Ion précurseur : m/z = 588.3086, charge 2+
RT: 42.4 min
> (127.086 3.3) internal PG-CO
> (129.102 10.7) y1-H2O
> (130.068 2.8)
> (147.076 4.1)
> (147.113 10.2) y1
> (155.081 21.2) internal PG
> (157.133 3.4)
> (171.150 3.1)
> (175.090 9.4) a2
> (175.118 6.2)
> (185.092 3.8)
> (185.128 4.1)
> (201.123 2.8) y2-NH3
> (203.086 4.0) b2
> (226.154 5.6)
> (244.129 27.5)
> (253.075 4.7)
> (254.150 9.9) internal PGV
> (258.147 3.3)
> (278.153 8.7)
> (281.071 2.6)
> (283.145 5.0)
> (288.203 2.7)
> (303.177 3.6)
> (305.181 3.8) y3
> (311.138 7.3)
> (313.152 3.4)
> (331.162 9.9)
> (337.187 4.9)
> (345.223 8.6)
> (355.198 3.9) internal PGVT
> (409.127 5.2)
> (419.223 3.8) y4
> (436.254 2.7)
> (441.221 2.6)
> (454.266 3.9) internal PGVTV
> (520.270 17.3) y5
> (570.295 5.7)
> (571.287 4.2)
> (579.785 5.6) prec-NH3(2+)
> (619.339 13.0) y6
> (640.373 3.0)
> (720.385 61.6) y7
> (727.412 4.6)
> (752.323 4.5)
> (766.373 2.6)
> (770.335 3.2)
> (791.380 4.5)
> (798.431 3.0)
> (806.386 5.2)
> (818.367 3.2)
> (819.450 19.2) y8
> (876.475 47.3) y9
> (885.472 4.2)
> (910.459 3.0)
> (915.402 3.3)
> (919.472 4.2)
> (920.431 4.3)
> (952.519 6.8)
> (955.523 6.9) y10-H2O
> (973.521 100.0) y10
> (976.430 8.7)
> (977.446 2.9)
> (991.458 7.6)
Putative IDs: {"MAPGVTVTNSAK": 0.99}
PTMs: none
Calculated mass: 1174.6016 Da
Precursor error: +0.9 ppm
Matched intensity: 61%
Backbone bonds with an ion: 9 of 11
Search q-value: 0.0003
Neutral mass: 1174.603 Da
Residues whose order the peaks leave open: M1-A2, S10-A11

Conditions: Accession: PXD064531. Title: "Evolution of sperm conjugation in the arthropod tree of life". Sample conditions: organism: Cuerna striata; material: spermatostyles (pooled from several males); extract: SDS-PAGE gel slice, in-gel tryptic digest; fraction: gel slice 3. The protease here was trypsin. Spectrometer: Orbitrap Fusion Lumos.